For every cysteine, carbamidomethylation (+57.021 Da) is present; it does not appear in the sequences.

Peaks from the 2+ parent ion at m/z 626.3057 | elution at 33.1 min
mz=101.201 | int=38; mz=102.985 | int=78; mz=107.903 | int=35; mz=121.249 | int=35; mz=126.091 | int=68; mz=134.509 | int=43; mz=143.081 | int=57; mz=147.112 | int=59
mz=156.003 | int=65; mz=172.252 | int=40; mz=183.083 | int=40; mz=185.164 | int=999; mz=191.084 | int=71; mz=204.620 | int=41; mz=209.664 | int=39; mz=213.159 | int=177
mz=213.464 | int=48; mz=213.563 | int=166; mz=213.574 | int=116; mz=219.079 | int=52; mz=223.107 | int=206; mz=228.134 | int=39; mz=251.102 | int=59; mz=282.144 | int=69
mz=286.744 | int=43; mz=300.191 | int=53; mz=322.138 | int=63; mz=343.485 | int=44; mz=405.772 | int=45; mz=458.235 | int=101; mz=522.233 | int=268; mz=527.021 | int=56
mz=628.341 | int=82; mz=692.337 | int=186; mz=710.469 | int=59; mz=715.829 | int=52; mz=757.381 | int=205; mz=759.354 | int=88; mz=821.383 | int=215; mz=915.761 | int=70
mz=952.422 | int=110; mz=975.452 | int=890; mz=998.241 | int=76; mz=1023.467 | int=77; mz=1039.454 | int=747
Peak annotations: {"147.11": "y1+ +K", "522.23": "y5+", "692.34": "y6+ +K[Acetyl]", "821.38": "y7+ +E", "952.42": "y8+ +M", "1039.45": "y9+ +S", "213.16": "b2+ +VI", "300.19": "b3+ +S", "458.24": "y5-CH4SO+", "628.34": "y6-CH4SO+", "757.38": "y7-CH4SO+", "975.45": "y9-CH4SO+", "185.16": "a2+", "191.08": "internal SM-CO", "219.08": "internal SM", "228.13": "internal K[Acetyl]G", "126.09": "Imm-K(ac)-NH3"}
Match: VISMEK[Acetyl]GGNM[Oxidation]K
Certainty: almost certain, 99%
Close rivals: n/a
Modifications: acetylation on K6 and oxidation on M10; Formula: C51H90N14O18S2; Theoretical neutral mass: 1250.5999 Da; Error: -2.4 ppm; Bonds covered: 6 of 10; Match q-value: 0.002; Order taken from the database: V1-I2, G7-M10

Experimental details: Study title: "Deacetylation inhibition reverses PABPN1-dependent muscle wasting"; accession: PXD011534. The sample material stems from Mus musculus. The study asks how reduced PABPN1 levels cause muscle wasting by comparing proteome and acetylome of mouse muscles expressing shRNA against PABPN1 with control muscles. Acetylated peptides were enriched with anti-acetyl-lysine beads and analysed alongside total proteomes. Muscle protein reduced (DTT), alkylated (IAA), trypsin-digested; acetyl-lysine peptides enriched with PTMScan immunoaffinity beads, C18 cleanup; one-hour gradient on Q Exactive HF, technical duplicates. Sample details: genotype: PABPN1 knockdown (shRNA); extract: acetyl-lysine peptide enrichment. The peptides result from digestion with trypsin.